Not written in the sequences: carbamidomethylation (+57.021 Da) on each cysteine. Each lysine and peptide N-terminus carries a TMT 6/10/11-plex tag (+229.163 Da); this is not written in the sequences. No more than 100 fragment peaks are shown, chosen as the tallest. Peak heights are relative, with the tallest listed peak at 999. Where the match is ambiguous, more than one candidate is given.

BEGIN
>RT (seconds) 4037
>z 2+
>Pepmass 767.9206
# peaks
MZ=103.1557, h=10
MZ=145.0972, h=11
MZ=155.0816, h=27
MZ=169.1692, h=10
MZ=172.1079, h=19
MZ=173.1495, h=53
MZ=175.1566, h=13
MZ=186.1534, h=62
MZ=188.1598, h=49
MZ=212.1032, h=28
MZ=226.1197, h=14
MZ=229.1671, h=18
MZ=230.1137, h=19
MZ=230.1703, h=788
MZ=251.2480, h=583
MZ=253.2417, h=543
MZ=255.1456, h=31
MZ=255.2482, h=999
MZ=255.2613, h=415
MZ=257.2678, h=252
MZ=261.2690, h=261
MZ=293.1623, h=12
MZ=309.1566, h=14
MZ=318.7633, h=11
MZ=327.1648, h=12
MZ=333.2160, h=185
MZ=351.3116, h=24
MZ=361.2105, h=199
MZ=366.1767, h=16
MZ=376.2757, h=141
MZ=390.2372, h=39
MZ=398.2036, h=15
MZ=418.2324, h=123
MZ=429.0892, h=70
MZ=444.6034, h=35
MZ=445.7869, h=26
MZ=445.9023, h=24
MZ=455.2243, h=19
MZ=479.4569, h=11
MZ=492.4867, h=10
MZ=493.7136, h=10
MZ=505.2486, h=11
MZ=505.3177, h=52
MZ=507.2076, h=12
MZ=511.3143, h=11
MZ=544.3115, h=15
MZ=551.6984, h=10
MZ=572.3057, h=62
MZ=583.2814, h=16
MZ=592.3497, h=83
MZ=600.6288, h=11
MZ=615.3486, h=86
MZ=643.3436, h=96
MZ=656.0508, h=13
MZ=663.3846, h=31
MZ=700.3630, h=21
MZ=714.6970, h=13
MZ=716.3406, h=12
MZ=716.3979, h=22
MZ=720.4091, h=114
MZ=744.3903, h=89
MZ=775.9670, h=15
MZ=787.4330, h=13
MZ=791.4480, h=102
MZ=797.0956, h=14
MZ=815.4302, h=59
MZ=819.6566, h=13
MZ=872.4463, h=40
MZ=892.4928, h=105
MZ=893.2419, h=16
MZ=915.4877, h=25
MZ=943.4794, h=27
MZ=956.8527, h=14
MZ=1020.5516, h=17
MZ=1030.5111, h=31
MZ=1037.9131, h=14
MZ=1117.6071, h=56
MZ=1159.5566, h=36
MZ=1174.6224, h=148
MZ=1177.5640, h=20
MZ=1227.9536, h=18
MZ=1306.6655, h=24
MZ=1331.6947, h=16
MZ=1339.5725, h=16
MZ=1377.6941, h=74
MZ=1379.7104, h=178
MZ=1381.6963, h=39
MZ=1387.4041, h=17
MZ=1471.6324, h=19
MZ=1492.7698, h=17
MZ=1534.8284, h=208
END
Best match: MGPGATAGASEK 99%
Chemical formula: C59[13C]8H113N15[15N]2O21S
Mass error: +2.6 ppm
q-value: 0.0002
Source protein: RAB1A, member RAS oncogene family a (A0A3Q2EJ42)
Measured neutral mass: 1533.827 Da
Order not fixed by the main ion series: none
Interpreted peaks: 376.2757 (y1) | 505.3177 (y2) | 592.3497 (y3) | 663.3846 (y4) | 720.4091 (y5) | 791.4480 (y6) | 892.4928 (y7) | 1020.5516 (y9) | 1117.6071 (y10) | 1174.6224 (y11) | 361.2105 (b1) | 418.2324 (b2) | 572.3057 (b4) | 643.3436 (b5) | 744.3903 (b6) | 815.4302 (b7) | 872.4463 (b8) | 943.4794 (b9) | 1030.5111 (b10) | 1159.5566 (b11) | 333.2160 (a1) | 390.2372 (a2) | 544.3115 (a4) | 615.3486 (a5) | 716.3979 (a6) | 787.4330 (a7) | 915.4877 (a9) | 1534.8284 (precursor) | 212.1032 (int GPG) | 226.1197 (int PGA) | 230.1137 (int GAT) | 327.1648 (int PGAT) | 398.2036 (int PGATA) | 455.2243 (int PGATAG) | 230.1703 (tag ion)

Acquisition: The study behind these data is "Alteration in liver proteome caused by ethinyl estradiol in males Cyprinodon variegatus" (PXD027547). Sample: Cyprinodon variegatus. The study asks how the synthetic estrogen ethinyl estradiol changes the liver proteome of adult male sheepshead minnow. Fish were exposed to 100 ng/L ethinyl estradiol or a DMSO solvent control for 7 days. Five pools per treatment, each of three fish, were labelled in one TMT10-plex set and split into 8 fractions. Liver proteins extracted in urea/thiourea/CHAPS by sonication, acetone precipitated, trypsin digested, TMT10-plex labelled, pooled, high-pH reversed-phase fractionated into 8 fractions; nanoLC (EASY-nLC) ESI-MS/MS on LTQ Orbitrap Elite. Sample details: run type: fraction series; material: liver; sex: male; TMT mix: 5 ethinyl estradiol 100 ng/L pools and 5 solvent control (DMSO) pools; time: 7 days exposure. Digested with trypsin. Run on LTQ Orbitrap Elite.